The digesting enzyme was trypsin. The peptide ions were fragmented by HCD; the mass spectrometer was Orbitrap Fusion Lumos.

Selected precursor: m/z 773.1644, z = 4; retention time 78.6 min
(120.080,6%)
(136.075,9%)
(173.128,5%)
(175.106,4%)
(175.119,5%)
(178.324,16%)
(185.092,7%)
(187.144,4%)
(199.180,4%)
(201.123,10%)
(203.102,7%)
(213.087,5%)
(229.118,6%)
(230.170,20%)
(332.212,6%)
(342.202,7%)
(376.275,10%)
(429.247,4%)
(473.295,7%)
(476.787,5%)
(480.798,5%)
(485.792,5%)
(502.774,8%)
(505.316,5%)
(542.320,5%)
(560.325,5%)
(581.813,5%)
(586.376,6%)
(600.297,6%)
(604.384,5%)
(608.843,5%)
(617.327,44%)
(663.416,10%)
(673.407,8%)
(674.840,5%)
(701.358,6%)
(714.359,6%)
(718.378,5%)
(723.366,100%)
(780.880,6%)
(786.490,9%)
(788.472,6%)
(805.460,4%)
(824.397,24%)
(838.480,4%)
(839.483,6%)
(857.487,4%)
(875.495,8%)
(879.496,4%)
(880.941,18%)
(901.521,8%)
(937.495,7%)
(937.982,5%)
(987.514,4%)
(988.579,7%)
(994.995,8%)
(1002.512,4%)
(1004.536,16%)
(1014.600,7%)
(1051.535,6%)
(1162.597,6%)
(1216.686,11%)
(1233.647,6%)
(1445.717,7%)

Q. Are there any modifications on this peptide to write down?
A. Yes. To be listed: a TMT 6/10/11-plex tag on K5 and a TMT 6/10/11-plex tag on K22.

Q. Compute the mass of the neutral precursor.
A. 3088.628 Da, where the mass equals 4 times (m/z − 1.00728).

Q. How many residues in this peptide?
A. Peptide length = 24 residues.

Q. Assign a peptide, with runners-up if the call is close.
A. TTLDK(+229.16)SLLDIISDPDAGTPEDK(+229.16)MR
Chance of being right: 99%

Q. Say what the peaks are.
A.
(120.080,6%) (?)
(136.075,9%) (?)
(173.128,5%) (int(SL-CO))
(175.106,4%) (a2)
(175.119,5%) (y1)
(178.324,16%) (?)
(185.092,7%) (b2-H2O)
(187.144,4%) (?)
(199.180,4%) (?)
(201.123,10%) (int(SL))
(203.102,7%) (b2)
(213.087,5%) (int(DP))
(229.118,6%) (int(LD))
(230.170,20%) (whole tag)
(332.212,6%) (y3^2)
(342.202,7%) (int(LLD))
(376.275,10%) (?)
(429.247,4%) (b6-H2O^2)
(473.295,7%) (int(DK(+229.16)))
(476.787,5%) (?)
(480.798,5%) (?)
(485.792,5%) (b7-H2O^2)
(502.774,8%) (y6^2)
(505.316,5%) (?)
(542.320,5%) (?)
(560.325,5%) (int(DK(+229.16)S))
(581.813,5%) (y8^2)
(586.376,6%) (int(LDK(+229.16)))
(600.297,6%) (?)
(604.384,5%) (?)
(608.843,5%) (?)
(617.327,44%) (y9^2)
(663.416,10%) (y3)
(673.407,8%) (int(LDK(+229.16)S))
(674.840,5%) (y10^2)
(701.358,6%) (y17^3)
(714.359,6%) (y11-H2O^2)
(718.378,5%) (?)
(723.366,100%) (y11^2)
(780.880,6%) (y12^2)
(786.490,9%) (?)
(788.472,6%) (b5)
(805.460,4%) (?)
(824.397,24%) (y13^2)
(838.480,4%) (?)
(839.483,6%) (?)
(857.487,4%) (b6-H2O)
(875.495,8%) (b6)
(879.496,4%) (?)
(880.941,18%) (y14^2)
(901.521,8%) (?)
(937.495,7%) (?)
(937.982,5%) (?)
(987.514,4%) (y6-NH3)
(988.579,7%) (b7)
(994.995,8%) (y16^2)
(1002.512,4%) (?)
(1004.536,16%) (y6)
(1014.600,7%) (?)
(1051.535,6%) (y17^2)
(1162.597,6%) (y8)
(1216.686,11%) (b9)
(1233.647,6%) (y9)
(1445.717,7%) (y11)

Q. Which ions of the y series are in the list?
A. y1, y3, y6, y8, y9, y10, y11, y12, y13, y14, y16 and y17.

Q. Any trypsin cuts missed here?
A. Missed cleavage count: 2; located after K5 and K22.

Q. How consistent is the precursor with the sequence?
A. The calculated m/z is 773.1665, so the error is -2.7 ppm.

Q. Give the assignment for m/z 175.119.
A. The peak at m/z 175.119 is the ion y1, which here means the last residue (R), charge 1+.